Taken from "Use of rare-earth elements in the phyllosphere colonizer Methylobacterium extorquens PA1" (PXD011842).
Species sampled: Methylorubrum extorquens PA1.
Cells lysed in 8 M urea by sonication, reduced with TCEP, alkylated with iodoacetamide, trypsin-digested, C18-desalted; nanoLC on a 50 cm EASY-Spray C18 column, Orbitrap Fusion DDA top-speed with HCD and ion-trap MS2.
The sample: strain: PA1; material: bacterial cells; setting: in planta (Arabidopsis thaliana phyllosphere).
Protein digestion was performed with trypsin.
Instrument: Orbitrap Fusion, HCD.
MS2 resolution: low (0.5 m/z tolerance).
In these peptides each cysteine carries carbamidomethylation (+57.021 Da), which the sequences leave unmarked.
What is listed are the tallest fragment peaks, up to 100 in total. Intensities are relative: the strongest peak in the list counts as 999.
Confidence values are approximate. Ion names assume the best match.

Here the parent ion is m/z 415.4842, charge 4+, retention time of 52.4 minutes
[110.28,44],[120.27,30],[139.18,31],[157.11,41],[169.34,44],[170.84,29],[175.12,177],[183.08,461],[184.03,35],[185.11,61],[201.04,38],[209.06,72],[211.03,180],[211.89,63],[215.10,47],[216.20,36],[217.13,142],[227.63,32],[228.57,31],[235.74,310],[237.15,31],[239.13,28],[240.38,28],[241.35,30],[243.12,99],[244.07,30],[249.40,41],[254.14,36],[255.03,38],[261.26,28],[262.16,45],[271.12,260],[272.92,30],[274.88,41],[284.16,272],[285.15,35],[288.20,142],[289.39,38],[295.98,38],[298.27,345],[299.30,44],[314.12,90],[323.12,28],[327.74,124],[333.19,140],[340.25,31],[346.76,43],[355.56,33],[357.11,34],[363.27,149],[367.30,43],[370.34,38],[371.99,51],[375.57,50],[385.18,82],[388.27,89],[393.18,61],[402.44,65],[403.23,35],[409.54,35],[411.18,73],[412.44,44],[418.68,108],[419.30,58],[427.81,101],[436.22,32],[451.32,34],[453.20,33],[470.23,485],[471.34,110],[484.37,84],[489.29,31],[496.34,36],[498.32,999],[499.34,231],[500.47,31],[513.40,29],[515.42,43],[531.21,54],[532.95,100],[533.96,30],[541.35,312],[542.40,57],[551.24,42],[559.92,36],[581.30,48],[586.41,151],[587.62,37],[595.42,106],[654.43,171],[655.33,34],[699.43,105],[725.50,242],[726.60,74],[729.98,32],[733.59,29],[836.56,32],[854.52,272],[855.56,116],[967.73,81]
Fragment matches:
175.12	y1 +R
262.16	y2 +S
333.19	y3 +A
470.23	y4 +H
235.74	y4 2+
541.35	y5 +A
654.43	y6 +L
327.74	y6 2+
725.50	y7 +A
363.27	y7 2+
854.52	y8 +E
427.81	y8 2+
967.73	y9 +L
484.37	y9 2+
532.95	y10 2+ +P
388.27	y11 3+ +P
288.20	b2 +MR
385.18	b3 +P
498.32	b4 +L
298.27	b5 2+ +P
559.92	b10 2+
699.43	b13 2+ +AHA
586.41	b11-H2O 2+
271.12	b2-NH3 or y5 2+
595.42	b5 or b11 2+
471.34	y4 iso1
499.34	b4 iso1
542.40	y5 iso1
655.33	y6 iso1
726.60	y7 iso1
855.56	y8 iso1
Assignment: MRPLPPLEALAHASR
Posterior probability: 99%
PTMs: none
Chemical formula: C73H123N23O19S
Theoretical neutral mass: 1657.9086 Da
Explained intensity: 60%
Backbone bonds with an ion: 13 of 14
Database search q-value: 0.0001
Stretches of unproven order: M1-R2